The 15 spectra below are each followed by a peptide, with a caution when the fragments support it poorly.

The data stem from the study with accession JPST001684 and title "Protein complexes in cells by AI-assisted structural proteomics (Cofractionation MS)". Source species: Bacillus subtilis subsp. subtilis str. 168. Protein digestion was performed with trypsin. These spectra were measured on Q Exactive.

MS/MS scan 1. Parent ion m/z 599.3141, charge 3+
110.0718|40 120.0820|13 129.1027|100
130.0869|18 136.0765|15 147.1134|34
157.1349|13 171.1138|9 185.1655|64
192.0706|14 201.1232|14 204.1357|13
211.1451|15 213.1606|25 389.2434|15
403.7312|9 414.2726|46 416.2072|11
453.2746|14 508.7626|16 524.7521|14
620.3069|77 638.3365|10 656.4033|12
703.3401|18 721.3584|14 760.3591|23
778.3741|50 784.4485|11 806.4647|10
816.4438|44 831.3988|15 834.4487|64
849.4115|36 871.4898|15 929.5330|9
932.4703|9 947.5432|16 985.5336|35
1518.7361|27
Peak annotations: y1-H2O at 129.1027 | y1-NH3 at 130.0869 | y1 at 147.1134 | VI-CO internal at 185.1655 | a2 at 201.1232 | VI internal at 213.1606 | y9-H2O^2 at 416.2072 | y6 at 620.3069 | b6 at 638.3365 | y7-H2O at 703.3401 | y7 at 721.3584 | y8-H2O at 760.3591 | y8 at 778.3741 | a8 at 806.4647 | b8-H2O at 816.4438 | y9-H2O at 831.3988 | b8 at 834.4487 | y9 at 849.4115 | b9-H2O at 929.5330 | b9 at 947.5432
ID: EVN[Ammonia-loss]GRVPVIAGTGSNNTK (35%)

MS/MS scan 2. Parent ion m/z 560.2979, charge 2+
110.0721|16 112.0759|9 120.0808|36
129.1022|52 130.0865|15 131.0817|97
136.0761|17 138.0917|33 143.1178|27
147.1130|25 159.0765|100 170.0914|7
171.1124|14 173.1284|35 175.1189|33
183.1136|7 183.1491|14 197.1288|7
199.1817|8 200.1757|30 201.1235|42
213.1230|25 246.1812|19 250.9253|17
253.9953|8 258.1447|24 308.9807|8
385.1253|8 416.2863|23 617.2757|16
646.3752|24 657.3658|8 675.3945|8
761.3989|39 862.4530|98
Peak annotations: y1-H2O at 129.1022 | y1-NH3 at 130.0865 | a2 at 131.0817 | AV-CO internal at 143.1178 | y1 at 147.1130 | b2 at 159.0765 | AV internal at 171.1124 | VT-CO internal at 173.1284 | VT-H2O internal at 183.1136 | VT internal at 201.1235 | y2 at 246.1812 | b3 at 258.1447 | y4 at 416.2863 | y6 at 646.3752 | y7 at 761.3989 | y8 at 862.4530
ID: SAVTDSE[Methyl]GIVK (85%)
Error: -0.6 ppm
Intensity explained: 68%
Bonds covered: 7 of 10
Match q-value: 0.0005

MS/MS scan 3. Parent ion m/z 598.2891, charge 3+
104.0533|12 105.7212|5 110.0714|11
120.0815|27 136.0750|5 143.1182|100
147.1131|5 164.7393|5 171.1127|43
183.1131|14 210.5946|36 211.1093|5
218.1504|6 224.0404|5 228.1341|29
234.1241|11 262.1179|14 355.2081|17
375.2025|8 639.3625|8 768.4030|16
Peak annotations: immonium M at 104.0533 | immonium H at 110.0714 | immonium F at 120.0815 | a2 at 143.1182 | y1 at 147.1131 | b2 at 171.1127 | y2 at 218.1504 | LN internal at 228.1341 | NF-CO internal at 234.1241 | NF internal at 262.1179 | y3 at 355.2081 | LNF internal at 375.2025 | y6 at 639.3625 | y7 at 768.4030
ID: AVLNFMSMMENAVHAK (80%)

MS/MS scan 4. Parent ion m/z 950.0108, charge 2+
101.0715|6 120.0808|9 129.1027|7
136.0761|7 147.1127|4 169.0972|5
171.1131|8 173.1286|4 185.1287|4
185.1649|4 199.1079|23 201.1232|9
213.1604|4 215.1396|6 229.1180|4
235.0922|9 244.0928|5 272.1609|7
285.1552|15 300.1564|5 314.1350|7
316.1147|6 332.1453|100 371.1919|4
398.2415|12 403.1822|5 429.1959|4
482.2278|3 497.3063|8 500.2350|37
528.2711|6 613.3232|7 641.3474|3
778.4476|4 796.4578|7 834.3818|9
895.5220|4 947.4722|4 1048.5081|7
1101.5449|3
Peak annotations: immonium Q at 101.0715 | a2 at 129.1027 | immonium Y at 136.0761 | PA internal at 169.0972 | AV internal at 171.1131 | LV-CO internal at 185.1649 | PT internal at 199.1079 | LD-CO internal at 201.1232 | LV internal at 213.1604 | LD internal at 229.1180 | y2 at 235.0922 | b3 at 285.1552 | LDA internal at 300.1564 | y3-H2O at 314.1350 | y3 at 332.1453 | b4 at 398.2415 | y4 at 403.1822 | y5-H2O at 482.2278 | b5 at 497.3063 | y5 at 500.2350 | y6 at 613.3232 | b8-H2O at 778.4476 | b8 at 796.4578 | b9 at 895.5220
ID: GVQLVLDAVLDYLPAPTD (99%)
Error: +1.8 ppm
Intensity explained: 78%
Bonds covered: 10 of 17
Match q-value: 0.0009
Specificity: one end was not made by the enzyme

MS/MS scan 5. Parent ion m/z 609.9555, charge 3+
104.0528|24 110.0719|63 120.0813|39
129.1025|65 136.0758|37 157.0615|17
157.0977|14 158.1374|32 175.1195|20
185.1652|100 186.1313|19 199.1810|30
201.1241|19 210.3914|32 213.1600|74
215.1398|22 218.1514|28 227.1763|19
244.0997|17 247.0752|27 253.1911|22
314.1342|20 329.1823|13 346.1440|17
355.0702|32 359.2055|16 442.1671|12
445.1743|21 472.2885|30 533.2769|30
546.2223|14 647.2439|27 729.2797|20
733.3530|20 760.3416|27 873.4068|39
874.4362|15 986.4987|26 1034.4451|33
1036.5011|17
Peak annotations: immonium M at 104.0528 | immonium H at 110.0719 | y4 at 442.1671 | b5 at 647.2439 | y7 at 729.2797 | b7 at 873.4068 | b8 at 986.4987
ID: MREDDLLIITADHGND (90%)
Error: -1.2 ppm
Intensity explained: 18%
Bonds covered: 5 of 15
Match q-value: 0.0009
Specificity: one end was not made by the enzyme

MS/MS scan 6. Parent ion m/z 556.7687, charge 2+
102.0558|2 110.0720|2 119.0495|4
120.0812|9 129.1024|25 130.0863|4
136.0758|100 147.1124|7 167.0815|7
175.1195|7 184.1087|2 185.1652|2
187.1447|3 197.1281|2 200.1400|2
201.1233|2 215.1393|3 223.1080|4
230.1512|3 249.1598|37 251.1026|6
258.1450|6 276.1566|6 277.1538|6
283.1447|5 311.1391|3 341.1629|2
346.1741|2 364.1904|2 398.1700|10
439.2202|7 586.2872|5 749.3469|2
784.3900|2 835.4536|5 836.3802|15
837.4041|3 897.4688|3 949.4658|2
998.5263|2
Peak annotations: immonium E at 102.0558 | immonium F at 120.0812 | y1-H2O at 129.1024 | y1-NH3 at 130.0863 | immonium Y at 136.0758 | y1 at 147.1124 | LS internal at 201.1233 | SY-CO internal at 223.1080 | a2 at 249.1598 | SY internal at 251.1026 | y2-H2O at 258.1450 | y2 at 276.1566 | b2 at 277.1538 | YF-CO internal at 283.1447 | YF internal at 311.1391 | b3-H2O at 346.1741 | b3 at 364.1904 | SYF internal at 398.1700 | y3 at 439.2202 | y4 at 586.2872 | y5 at 749.3469 | y6 at 836.3802 | y7 at 949.4658
ID: YLSYFYEK (99%)
Error: +0.2 ppm
Intensity explained: 83%
Bonds covered: 7 of 7
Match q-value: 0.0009

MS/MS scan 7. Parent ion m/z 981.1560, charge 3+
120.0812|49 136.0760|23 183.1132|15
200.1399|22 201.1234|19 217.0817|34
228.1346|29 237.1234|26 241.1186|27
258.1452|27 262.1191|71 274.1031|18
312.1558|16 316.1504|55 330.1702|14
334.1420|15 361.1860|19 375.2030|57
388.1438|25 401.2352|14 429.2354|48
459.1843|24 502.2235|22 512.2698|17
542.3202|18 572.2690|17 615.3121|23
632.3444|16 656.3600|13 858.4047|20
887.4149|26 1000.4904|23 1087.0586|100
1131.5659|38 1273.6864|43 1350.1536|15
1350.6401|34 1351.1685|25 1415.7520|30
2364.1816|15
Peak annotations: no assignments
ID: unassigned

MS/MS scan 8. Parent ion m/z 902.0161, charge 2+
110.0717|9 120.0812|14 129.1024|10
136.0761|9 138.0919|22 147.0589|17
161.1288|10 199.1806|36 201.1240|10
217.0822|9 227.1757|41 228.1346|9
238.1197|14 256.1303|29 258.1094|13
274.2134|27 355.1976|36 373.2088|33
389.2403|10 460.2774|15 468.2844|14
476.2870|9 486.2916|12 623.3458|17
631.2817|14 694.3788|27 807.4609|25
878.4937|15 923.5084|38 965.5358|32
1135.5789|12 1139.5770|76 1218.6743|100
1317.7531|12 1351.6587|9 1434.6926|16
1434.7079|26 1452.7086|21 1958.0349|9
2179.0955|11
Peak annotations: no assignments
ID: no confident match

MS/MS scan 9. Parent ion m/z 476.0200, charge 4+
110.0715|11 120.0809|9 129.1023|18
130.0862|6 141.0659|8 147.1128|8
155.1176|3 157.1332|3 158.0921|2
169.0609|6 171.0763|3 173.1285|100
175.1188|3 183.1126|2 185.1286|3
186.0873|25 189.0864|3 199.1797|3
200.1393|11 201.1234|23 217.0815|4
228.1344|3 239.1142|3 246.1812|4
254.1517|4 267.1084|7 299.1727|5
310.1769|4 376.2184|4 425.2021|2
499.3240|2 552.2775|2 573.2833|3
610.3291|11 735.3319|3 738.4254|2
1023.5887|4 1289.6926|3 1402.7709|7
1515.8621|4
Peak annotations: no assignments
ID: unidentified

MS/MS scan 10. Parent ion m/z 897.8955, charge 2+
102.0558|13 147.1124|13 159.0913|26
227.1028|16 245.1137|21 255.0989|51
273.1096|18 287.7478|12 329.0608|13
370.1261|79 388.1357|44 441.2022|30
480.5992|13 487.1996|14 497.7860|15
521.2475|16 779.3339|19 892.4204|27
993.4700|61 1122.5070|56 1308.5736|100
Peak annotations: immonium E at 102.0558 | immonium W at 159.0913 | a2 at 245.1137 | b2-H2O at 255.0989 | b2 at 273.1096 | b3-H2O at 370.1261 | b3 at 388.1357 | b4 at 487.1996 | y5 at 521.2475 | y7 at 779.3339 | y8 at 892.4204 | y9 at 993.4700 | y10 at 1122.5070 | y11 at 1308.5736
ID: E[Methyl]EDVWETLEEAGMSR (45%) / EE[Methyl]DVWETLEEAGMSR (45%)
Same sequence; the site is what is uncertain.

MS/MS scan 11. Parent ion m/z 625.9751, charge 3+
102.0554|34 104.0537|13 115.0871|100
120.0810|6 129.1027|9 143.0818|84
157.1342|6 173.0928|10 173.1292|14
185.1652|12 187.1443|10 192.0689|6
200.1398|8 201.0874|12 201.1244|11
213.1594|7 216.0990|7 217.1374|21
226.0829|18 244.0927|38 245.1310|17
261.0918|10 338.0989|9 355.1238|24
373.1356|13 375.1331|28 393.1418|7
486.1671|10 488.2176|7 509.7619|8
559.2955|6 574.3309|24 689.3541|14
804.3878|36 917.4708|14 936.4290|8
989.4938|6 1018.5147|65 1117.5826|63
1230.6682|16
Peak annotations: immonium E at 102.0554 | immonium M at 104.0537 | a2 at 115.0871 | y1-H2O at 129.1027 | b2 at 143.0818 | AE-CO internal at 173.0928 | VT-CO internal at 173.1292 | IV-CO internal at 185.1652 | AE internal at 201.0874 | VT internal at 201.1244 | IV internal at 213.1594 | EN-CO internal at 216.0990 | MI-CO internal at 217.1374 | EN-H2O internal at 226.0829 | EN internal at 244.0927 | MI internal at 245.1310 | EM internal at 261.0918 | ENE-H2O internal at 355.1238 | ENE internal at 373.1356 | NEM internal at 375.1331 | NEMI internal at 488.2176 | y8^2 at 509.7619 | y9^2 at 559.2955 | y4 at 574.3309 | y5 at 689.3541 | y6 at 804.3878 | y7 at 917.4708 | y8 at 1018.5147 | y9 at 1117.5826 | y10 at 1230.6682
ID: AAENEMIVTLDDQE[Methyl]RK (50%) / AAENEMIVTLDDQER[Methyl]K (40%)
Same sequence; the site is what is uncertain.

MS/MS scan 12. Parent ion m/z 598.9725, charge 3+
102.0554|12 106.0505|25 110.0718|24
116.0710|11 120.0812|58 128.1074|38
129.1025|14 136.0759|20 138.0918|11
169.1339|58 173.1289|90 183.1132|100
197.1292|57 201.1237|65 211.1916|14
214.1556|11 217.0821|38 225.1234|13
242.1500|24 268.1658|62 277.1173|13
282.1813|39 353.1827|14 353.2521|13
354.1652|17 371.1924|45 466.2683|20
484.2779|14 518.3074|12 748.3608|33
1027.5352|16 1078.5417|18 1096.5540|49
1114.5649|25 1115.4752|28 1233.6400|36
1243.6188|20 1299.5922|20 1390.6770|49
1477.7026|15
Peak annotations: immonium E at 102.0554 | y1 at 106.0505 | immonium H at 110.0718 | immonium F at 120.0812 | VP-CO internal at 169.1339 | a2 at 173.1289 | b2-H2O at 183.1132 | VP internal at 197.1292 | b2 at 201.1237 | y2-H2O at 217.0821 | PVA internal at 268.1658 | FE internal at 277.1173 | b3-H2O at 282.1813 | PVAIH internal at 518.3074 | y14^2 at 748.3608 | y10 at 1115.4752 | y12 at 1299.5922 | y14-H2O at 1477.7026
ID: VTVPVAIHLDHGSSFES (90%)
Error: +0.5 ppm
Intensity explained: 60%
Bonds covered: 5 of 16
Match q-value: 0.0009
Specificity: one end was not made by the enzyme

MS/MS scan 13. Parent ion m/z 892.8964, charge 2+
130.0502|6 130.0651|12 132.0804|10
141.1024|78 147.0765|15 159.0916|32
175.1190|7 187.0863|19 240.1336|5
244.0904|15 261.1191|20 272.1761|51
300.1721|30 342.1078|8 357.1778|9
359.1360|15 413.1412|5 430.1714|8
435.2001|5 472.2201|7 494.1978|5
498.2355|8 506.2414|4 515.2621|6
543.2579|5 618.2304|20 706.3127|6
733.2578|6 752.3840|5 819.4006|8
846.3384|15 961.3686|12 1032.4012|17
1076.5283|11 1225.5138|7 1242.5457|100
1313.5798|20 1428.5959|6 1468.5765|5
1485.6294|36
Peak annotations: y1-NH3 at 130.0502 | y1 at 147.0765 | immonium W at 159.0916 | y2-NH3 at 244.0904 | y2 at 261.1191 | a2 at 272.1761 | b2 at 300.1721 | D[Cation:Na]FG internal at 342.1078 | WGD internal at 359.1360 | WGDA internal at 430.1714 | b4 at 472.2201 | a5 at 515.2621 | b5 at 543.2579 | y6 at 733.2578 | y7 at 846.3384 | y8 at 961.3686 | y9 at 1032.4012 | y11-NH3 at 1225.5138 | y11 at 1242.5457 | y12 at 1313.5798 | y13 at 1428.5959 | y14 at 1485.6294
ID: LWGDAPLADLDFGMNQ + a sodium ion in place of a proton (+21.982 Da) (site open) (90%)

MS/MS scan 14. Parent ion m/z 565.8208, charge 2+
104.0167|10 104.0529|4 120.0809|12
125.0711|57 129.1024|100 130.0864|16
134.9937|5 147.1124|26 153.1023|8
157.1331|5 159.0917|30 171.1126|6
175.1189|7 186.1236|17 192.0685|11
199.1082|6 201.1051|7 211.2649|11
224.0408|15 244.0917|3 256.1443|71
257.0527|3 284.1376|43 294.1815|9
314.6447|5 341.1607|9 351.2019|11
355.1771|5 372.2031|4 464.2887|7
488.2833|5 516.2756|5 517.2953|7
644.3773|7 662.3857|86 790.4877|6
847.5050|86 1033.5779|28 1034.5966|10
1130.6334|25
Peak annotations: immonium F at 120.0809 | y1-H2O at 129.1024 | y1-NH3 at 130.0864 | y1 at 147.1124 | immonium W at 159.0917 | LG internal at 171.1126 | GK internal at 186.1236 | PT internal at 199.1082 | a2 at 256.1443 | b2 at 284.1376 | y2 at 294.1815 | b3 at 341.1607 | y3 at 351.2019 | WGK internal at 372.2031 | y4 at 464.2887 | y9^2 at 517.2953 | y6-H2O at 644.3773 | y6 at 662.3857 | y7 at 790.4877 | y8 at 847.5050 | y9 at 1033.5779 | precursor at 1130.6334
ID: PWGKPTLGFK (99%)
Error: -1.2 ppm
Intensity explained: 77%
Bonds covered: 8 of 9
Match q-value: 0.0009
Specificity: one end was not made by the enzyme

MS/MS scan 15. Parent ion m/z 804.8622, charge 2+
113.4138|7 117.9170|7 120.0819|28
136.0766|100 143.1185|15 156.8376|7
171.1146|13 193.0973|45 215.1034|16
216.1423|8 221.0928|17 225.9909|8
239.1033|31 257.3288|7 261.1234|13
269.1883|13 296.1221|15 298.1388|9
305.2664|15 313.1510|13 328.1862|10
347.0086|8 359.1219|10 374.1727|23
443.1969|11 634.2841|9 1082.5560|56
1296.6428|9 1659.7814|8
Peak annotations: immonium F at 120.0819 | immonium Y at 136.0766 | a2 at 143.1185 | b2 at 171.1146 | VD internal at 215.1034 | y2-H2O at 221.0928 | y2 at 239.1033 | y3 at 296.1221 | PNT internal at 313.1510 | DEN internal at 359.1219 | y4 at 443.1969
ID: AVDENPDPNTIFGYG (85%)
Error: -0.3 ppm
Intensity explained: 50%
Bonds covered: 4 of 14
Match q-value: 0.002
Specificity: one end was not made by the enzyme